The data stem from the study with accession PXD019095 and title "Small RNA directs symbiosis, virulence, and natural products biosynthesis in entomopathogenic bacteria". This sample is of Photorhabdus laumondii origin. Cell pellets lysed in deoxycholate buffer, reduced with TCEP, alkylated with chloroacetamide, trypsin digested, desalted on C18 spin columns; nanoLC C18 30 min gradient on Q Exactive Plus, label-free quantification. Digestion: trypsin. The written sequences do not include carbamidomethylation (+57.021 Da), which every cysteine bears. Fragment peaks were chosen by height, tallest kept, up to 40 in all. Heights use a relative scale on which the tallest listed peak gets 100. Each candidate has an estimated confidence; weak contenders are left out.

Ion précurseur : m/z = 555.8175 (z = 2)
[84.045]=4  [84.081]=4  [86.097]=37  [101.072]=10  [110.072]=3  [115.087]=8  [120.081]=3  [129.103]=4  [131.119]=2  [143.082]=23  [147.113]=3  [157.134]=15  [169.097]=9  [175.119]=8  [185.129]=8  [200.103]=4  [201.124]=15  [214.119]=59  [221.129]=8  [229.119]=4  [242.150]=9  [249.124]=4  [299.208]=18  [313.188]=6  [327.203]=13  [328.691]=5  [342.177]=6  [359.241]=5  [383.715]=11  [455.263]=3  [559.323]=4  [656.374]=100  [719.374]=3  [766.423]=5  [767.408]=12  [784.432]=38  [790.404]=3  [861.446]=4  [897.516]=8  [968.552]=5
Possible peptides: {"AAAIQPAEALR": "high, 99%"}
PTMs: none; Calculated mass: 1109.6193 Da; Bonds covered: 7 of 10; Protein: Lipoprotein-releasing ABC transporter permease subunit LolC (lolC, A0A6L9JI09); Precursor neutral mass: 1109.620 Da; Order taken from the database: A7-E8, A9-L10
Interpreted peaks:
175.119 → y1
359.241 → y3
559.323 → y5
656.374 → y6
328.691 → y6(2+)
784.432 → y7
897.516 → y8
968.552 → y9
143.082 → b2
214.119 → b3
327.203 → b4
455.263 → b5
766.423 → y7-18
767.408 → y7-17
383.715 → y7-18(2+)
115.087 → a2
299.208 → a4
157.134 → int(AI-28)
169.097 → int(PA)
185.129 → int(AI)
242.150 → int(IQ)
313.188 → int(AIQ)
84.045 → imm E-18
86.097 → imm L/I
101.072 → imm Q